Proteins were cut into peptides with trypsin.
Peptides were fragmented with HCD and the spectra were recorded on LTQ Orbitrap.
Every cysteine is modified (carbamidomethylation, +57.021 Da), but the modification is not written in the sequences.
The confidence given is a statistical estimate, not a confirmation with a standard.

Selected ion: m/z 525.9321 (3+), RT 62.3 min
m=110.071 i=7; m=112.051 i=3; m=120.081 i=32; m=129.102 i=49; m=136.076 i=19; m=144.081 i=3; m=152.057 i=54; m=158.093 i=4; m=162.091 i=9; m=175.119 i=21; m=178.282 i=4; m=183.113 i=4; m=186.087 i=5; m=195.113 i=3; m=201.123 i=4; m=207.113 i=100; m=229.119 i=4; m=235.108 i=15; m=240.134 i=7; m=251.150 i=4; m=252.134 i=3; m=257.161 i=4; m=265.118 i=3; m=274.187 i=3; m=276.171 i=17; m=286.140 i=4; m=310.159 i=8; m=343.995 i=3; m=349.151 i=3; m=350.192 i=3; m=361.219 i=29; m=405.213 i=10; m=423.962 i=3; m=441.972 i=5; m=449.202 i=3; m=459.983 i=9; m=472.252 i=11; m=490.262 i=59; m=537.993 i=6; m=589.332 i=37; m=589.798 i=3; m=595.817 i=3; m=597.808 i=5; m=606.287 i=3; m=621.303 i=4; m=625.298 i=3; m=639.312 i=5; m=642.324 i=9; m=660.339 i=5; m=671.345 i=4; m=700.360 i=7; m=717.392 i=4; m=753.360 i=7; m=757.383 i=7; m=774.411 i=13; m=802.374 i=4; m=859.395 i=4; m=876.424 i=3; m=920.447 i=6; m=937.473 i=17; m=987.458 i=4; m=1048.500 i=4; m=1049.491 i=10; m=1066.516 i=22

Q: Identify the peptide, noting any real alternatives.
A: SFFKEYGQVESVR
Posterior probability: 99%

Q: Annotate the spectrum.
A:
  120.081 imm F
  136.076 imm Y
  158.093 y_1-NH3
  175.119 y_1
  186.087 int GQ
  201.123 int VE-CO
  207.113 a_2
  229.119 int VE
  235.108 b_2
  257.161 y_2-NH3
  274.187 y_2
  276.171 int FK
  349.151 int YGQ
  350.192 y_6-H2O^2
  361.219 y_3
  405.213 int FKE
  472.252 y_4-H2O
  490.262 y_4
  589.332 y_5
  597.808 y_10^2
  621.303 b_5-H2O
  639.312 b_5
  671.345 y_11^2
  700.360 y_6-NH3
  717.392 y_6
  757.383 y_7-NH3
  774.411 y_7
  802.374 b_6
  859.395 b_7
  920.447 y_8-NH3
  937.473 y_8
  987.458 b_8
  1048.500 y_9-H2O
  1049.491 y_9-NH3
  1066.516 y_9

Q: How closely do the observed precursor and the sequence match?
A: Calc. m/z 525.9316, error +1.0 ppm.

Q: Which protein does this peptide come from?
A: RNA-binding protein 34 (Rbm34, Q8C5L7), residues 207 to 219.